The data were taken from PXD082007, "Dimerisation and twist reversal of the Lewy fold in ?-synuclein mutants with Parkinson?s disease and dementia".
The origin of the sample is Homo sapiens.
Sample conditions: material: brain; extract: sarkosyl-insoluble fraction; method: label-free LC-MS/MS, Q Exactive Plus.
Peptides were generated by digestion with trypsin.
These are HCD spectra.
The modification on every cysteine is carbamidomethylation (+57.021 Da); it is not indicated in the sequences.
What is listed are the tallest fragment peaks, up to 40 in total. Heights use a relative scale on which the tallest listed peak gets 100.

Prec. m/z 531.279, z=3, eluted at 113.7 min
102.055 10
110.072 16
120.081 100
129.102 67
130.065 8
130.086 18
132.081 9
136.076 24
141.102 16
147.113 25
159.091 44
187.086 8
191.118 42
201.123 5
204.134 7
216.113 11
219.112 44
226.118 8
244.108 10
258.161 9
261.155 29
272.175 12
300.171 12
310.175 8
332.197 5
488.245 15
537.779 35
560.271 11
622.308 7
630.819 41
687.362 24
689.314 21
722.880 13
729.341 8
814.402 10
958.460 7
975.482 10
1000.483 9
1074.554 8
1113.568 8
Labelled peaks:
y1 +K	147.11
y2 +N	261.16
y9	975.48
y9++	488.25
y10 +V	1074.55
y10++	537.78
y11++ +W	630.82
y12++ +L	687.36
y13++ +A	722.88
b2 +FA	219.11
b3 +L	332.20
y1-H2O	129.10
y1-NH3	130.09
y9-NH3	958.46
y11-NH3++	622.31
a2	191.12
LW-CO internal	272.18
LW internal	300.17
imm F	120.08
imm W	159.09
Match: FALWVGRTPTSDNK [firm]
Modifications: none
Calculated mass: 1590.8154 Da
Cleavages seen: 7 of 13
Source protein: Triple functional domain protein (TRIO, O75962)
Protein positions: 1555-1568
Organism: Homo sapiens
Residues whose order the peaks leave open: G6-D12